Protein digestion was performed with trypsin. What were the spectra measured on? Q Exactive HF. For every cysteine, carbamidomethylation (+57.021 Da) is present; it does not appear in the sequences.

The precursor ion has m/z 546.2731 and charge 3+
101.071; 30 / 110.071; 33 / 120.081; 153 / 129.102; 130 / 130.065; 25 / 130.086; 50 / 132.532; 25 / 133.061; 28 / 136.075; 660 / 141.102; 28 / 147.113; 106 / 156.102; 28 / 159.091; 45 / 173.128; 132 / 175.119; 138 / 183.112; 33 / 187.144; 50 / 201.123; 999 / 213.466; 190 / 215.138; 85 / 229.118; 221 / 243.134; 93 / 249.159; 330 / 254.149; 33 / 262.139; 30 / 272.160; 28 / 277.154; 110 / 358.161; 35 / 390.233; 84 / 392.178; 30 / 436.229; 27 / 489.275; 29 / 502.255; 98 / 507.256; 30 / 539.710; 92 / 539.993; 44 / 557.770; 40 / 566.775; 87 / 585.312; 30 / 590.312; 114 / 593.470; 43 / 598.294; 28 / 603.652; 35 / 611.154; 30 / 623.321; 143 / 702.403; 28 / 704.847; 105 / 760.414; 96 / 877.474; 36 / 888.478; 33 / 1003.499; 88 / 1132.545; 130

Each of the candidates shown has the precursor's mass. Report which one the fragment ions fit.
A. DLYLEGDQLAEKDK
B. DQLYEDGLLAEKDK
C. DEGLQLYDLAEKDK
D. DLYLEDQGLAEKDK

Choice D, DLYLEDQGLAEKDK.

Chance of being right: 0.99
Marked peaks:
101.07 Imm-Q
129.10 y1-H2O
130.09 y1-NH3
136.08 Imm-Y
147.11 y1
201.12 a2
215.14 int LE-CO
229.12 b2
243.13 int LE
249.16 int LY-CO
262.14 y2
277.15 int LY
358.16 int LED
390.23 y3
392.18 b3
436.23 y8-NH3 2+
502.26 y9 2+
557.77 y10-H2O 2+
566.78 y10 2+
590.31 y5
623.32 y11 2+
704.85 y12 2+
760.41 y7
888.48 y8
1003.50 y9
1132.55 y10